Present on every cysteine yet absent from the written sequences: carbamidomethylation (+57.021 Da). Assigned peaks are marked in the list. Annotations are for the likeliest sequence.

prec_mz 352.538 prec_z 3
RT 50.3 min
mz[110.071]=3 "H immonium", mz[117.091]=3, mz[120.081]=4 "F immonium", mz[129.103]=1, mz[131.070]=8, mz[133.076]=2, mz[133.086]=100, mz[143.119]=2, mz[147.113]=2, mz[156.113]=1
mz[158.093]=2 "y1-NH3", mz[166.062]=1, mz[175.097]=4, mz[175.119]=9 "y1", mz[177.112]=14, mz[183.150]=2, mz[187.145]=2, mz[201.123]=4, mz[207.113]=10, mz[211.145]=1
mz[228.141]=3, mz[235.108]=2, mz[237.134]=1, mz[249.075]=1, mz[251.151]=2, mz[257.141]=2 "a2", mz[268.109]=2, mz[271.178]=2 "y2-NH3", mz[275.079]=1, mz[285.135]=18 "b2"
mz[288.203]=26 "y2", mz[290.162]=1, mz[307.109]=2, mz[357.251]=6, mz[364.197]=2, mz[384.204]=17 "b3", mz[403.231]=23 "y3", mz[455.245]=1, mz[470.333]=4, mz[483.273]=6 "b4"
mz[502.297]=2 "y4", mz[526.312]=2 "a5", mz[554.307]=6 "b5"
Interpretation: FHVVAVDLR - 99%
Matched intensity: 40% | Bond coverage: 7 of 8 | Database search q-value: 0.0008 | Source protein: Epoxide hydrolase 3 (EPHX3, Q9H6B9) | Position in protein: 124-132 | Neutral mass: 1054.592 Da

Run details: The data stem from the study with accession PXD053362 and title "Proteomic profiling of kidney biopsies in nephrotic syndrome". The sample was obtained from Homo sapiens. Conditions of this sample: material: laser-microdissected kidney biopsy tissue (FFPE); clinical group: idiopathic nephrotic syndrome. The sample was digested using trypsin. Instrument: Orbitrap Exploris 480; fragmentation: HCD.